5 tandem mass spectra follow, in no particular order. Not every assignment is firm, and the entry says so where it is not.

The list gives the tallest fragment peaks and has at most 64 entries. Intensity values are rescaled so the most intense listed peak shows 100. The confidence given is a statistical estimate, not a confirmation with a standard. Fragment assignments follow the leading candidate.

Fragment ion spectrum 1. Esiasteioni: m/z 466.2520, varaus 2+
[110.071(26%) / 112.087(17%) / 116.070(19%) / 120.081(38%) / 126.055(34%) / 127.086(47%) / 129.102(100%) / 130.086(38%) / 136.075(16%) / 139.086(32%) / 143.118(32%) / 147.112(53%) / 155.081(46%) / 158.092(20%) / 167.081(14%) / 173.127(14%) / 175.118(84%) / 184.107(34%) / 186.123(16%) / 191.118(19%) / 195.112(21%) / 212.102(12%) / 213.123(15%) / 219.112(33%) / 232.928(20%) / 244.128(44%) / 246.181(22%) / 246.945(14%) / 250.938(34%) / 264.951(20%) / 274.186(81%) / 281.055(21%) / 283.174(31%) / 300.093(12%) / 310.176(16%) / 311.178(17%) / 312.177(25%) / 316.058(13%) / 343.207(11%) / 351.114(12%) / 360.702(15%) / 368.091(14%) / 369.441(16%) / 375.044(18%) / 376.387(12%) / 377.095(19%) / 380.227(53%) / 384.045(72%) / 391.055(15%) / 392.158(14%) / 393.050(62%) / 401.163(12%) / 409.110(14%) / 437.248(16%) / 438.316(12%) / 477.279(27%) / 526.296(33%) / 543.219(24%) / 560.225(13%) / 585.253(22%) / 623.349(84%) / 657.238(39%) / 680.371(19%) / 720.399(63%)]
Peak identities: 147.112 (y1); 526.296 (y5); 680.371 (y7); 155.081 (b2); 129.102 (y1-H2O); 130.086 (y1-NH3); 283.174 (y3-H2O); 127.086 (a2)
First choice: PGPPGPQGPK
Match confidence: leaning, 65%

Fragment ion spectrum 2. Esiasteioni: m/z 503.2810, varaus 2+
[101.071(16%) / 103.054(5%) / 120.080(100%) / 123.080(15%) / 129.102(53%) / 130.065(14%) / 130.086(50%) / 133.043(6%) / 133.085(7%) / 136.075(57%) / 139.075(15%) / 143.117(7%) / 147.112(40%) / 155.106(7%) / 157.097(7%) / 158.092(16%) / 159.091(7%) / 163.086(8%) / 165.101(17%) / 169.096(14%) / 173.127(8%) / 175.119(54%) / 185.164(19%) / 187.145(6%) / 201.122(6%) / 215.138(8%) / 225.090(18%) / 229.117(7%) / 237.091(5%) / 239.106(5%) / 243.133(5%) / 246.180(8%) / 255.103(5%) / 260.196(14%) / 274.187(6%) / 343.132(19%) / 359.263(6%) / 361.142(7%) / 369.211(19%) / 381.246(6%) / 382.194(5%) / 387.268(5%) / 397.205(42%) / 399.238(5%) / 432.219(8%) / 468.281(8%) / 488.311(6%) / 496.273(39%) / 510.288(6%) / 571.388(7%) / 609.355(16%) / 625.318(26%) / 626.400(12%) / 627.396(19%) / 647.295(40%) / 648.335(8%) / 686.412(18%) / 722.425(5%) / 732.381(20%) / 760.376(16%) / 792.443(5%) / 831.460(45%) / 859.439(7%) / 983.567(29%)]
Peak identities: -
First choice: unknown

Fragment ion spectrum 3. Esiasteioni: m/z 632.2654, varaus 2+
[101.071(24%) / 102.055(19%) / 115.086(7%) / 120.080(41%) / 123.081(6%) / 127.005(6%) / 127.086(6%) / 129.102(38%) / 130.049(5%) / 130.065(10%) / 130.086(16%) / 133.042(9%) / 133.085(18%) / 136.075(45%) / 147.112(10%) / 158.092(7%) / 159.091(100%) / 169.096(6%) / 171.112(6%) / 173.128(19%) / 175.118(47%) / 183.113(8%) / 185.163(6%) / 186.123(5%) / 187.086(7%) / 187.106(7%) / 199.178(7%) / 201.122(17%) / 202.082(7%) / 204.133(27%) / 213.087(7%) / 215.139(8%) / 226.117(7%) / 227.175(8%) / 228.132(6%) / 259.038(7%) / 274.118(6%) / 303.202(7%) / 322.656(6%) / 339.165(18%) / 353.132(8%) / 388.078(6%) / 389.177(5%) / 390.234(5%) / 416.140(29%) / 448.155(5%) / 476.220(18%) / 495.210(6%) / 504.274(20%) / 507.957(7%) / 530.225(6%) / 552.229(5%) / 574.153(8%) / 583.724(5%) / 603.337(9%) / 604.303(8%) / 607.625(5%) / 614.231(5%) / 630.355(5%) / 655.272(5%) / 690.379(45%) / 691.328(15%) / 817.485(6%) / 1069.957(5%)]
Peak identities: 147.112 (y1); 204.133 (y2); 303.202 (y3); 390.234 (y4); 504.274 (y5); 603.337 (y6); 690.379 (y7); 259.038 (b2); 388.078 (b3); 574.153 (b4); 129.102 (y1-H2O); 130.086 (y1-NH3); 186.123 (y2-H2O); 187.106 (y2-NH3); 102.055 (imm E); 159.091 (imm W)
First choice: C(+39.99)DEWSVNSVGK
Match confidence: leaning, 75%

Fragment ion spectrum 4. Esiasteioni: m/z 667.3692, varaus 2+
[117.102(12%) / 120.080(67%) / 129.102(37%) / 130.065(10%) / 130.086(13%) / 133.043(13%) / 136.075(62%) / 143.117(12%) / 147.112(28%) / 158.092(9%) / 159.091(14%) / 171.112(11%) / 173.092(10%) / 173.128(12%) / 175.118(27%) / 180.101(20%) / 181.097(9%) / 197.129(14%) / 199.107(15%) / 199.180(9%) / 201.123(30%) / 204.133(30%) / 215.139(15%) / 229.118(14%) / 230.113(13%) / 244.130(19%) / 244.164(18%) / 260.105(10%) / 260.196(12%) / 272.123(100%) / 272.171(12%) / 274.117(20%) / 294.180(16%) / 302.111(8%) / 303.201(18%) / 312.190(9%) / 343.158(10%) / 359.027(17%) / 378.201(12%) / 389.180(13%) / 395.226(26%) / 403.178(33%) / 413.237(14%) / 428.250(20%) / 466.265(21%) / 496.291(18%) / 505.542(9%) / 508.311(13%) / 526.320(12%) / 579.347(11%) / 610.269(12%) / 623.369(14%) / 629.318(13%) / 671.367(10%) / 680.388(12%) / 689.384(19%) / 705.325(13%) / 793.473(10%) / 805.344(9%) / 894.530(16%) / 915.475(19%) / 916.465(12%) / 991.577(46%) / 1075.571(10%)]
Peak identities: 147.112 (y1); 204.133 (y2); 303.201 (y3); 466.265 (y4); 579.347 (y5); 680.388 (y6); 793.473 (y7); 894.530 (y8); 991.577 (y9); 496.291 (y9 2+); 272.123 (b2); 343.158 (b3); 129.102 (y1-H2O); 130.086 (y1-NH3); 244.130 (a2); 294.180 (PTL-H2O internal); 312.190 (PTL internal); 378.201 (TLY internal); 413.237 (PTLT internal); 526.320 (PTLTL internal); 689.384 (PTLTLY internal); 136.075 (imm Y)
First choice: (+43.01)-DIAPTLTLYVGK
Match confidence: leaning, 80%

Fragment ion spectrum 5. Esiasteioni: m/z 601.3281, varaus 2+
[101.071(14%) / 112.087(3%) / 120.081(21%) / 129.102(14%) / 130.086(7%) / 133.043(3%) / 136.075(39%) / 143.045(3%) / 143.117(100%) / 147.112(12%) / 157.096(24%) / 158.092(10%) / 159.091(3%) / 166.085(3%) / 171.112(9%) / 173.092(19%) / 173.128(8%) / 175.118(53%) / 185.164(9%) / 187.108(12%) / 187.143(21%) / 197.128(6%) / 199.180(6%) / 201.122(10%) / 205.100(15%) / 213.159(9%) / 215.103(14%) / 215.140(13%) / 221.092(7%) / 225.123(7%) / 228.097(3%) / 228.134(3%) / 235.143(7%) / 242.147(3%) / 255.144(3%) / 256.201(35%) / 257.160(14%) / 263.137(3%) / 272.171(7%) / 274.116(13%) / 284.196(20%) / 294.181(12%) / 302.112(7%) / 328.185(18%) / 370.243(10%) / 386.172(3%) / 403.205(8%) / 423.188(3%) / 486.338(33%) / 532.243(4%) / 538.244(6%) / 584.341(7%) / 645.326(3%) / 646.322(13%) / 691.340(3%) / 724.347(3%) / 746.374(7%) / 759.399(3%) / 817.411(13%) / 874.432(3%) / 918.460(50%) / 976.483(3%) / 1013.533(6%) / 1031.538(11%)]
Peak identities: 175.118 (y1); 403.205 (y3); 532.243 (y4); 645.326 (y5); 746.374 (y6); 817.411 (y7); 918.460 (y8); 1031.538 (y9); 171.112 (b1); 284.196 (b2); 158.092 (y1-NH3); 386.172 (y3-NH3); 1013.533 (y9-H2O); 143.117 (a1); 256.201 (a2); 173.092 (TA internal); 187.143 (LT-CO internal); 197.128 (LT-H2O internal); 215.140 (LT internal); 112.087 (imm R-NH3)
First choice: (+57.02)-ILTATIENNR
Match confidence: fairly confident, 85%
Mods: carbamidomethylation on the N-terminus | Order not fixed by the main ion series: none

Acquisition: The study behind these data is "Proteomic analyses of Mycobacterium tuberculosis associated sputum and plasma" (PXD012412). Species listed for the study: Mycobacterium tuberculosis and Homo sapiens. Proteins digested by filter-aided sample preparation (FASP) with trypsin; shotgun LC-MS/MS on an Ultimate 3000 nano-LC coupled to a Q Exactive mass spectrometer, data-dependent acquisition. The protease used was trypsin. Acquired on Q Exactive with HCD.